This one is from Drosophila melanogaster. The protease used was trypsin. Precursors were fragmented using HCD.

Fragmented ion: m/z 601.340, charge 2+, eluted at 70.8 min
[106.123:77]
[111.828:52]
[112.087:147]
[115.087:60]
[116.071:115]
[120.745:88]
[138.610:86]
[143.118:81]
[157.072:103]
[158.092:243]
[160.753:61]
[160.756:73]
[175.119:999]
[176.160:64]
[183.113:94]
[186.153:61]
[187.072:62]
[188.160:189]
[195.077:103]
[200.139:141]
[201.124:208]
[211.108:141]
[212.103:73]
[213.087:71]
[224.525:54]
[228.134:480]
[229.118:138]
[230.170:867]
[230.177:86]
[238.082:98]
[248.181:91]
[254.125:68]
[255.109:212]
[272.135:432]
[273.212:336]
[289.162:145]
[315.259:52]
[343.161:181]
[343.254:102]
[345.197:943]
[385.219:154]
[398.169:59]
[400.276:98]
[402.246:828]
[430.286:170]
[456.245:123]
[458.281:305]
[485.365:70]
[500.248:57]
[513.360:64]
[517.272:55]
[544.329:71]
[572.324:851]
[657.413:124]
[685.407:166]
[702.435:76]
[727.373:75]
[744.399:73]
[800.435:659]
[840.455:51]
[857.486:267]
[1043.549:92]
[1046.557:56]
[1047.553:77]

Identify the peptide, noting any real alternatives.
[+229.1629]-DINLDINR
Confidence: very high
Lower-ranked matches: none

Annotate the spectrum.
112.087 (immonium R-NH3), 158.092 (y1-NH3), 175.119 (y1), 200.139 (IN-CO internal), 201.124 (LD-CO internal), 228.134 (IN internal), 229.118 (LD internal), 230.170 (tag ion), 272.135 (y2-NH3), 289.162 (y2), 343.161 (NLD internal), 345.197 (b1), 385.219 (y3-NH3), 402.246 (y3), 430.286 (a2), 456.245 (INLD internal), 458.281 (b2), 500.248 (y4-NH3), 517.272 (y4), 544.329 (a3), 572.324 (b3), 657.413 (a4), 685.407 (b4), 727.373 (y6-NH3), 744.399 (y6), 800.435 (b5), 840.455 (y7-NH3), 857.486 (y7)